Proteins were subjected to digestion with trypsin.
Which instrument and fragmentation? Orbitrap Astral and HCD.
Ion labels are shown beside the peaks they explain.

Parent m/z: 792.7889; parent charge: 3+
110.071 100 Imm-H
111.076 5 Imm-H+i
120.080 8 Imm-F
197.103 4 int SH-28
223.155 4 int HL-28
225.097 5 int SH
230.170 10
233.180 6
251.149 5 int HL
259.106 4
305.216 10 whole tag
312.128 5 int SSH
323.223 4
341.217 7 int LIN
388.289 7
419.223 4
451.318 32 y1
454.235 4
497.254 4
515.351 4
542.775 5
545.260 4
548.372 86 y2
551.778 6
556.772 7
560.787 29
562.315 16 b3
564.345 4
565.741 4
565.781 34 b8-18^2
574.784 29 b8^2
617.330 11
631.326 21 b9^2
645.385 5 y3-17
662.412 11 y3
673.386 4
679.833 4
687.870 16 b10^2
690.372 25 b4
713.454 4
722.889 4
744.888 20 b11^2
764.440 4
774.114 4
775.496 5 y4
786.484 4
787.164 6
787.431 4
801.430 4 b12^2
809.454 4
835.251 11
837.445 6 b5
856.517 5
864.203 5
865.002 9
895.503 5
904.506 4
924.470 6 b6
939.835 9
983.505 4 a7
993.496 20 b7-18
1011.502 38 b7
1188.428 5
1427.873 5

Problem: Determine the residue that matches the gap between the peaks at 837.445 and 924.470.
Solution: Between the peaks lies a gap of 87.025, matching serine (S), for which the residue mass is 87.032.

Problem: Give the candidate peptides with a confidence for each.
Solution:
#1 (tmtpro)-EGAQFSSHLINLLNPK(tmtpro) 99%

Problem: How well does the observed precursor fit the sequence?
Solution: Theoretical m/z = 792.7892, thus error = -0.4 ppm.